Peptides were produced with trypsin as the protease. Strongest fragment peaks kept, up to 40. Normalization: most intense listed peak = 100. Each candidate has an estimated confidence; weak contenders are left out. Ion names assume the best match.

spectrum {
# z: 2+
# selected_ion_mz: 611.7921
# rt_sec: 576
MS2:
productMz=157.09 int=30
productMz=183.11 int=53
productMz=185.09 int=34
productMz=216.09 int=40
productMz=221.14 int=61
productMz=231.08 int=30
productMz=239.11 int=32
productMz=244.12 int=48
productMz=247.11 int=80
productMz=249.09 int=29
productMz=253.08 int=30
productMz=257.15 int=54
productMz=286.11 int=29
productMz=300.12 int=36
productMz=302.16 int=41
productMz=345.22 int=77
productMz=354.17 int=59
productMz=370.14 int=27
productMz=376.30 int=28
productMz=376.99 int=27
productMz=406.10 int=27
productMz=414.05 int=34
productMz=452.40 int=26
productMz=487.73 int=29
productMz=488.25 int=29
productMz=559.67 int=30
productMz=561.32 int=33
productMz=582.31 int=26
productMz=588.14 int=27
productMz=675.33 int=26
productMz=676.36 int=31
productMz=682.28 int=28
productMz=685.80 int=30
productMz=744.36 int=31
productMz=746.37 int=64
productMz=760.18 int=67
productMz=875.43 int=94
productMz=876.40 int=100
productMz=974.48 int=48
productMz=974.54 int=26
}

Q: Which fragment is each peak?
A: {"345.22": "y(3)", "675.33": "y(6)", "746.37": "y(7)", "875.43": "y(8)", "974.48": "y(9)", "487.73": "y(9)++", "249.09": "b(2)", "185.09": "b(2)-CH4SO", "231.08": "b(2)-H2O"}

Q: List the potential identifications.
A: M(+15.99)TVEADTNGLR 0.99

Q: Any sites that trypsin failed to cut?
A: No missed sites.

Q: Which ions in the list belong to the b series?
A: b2.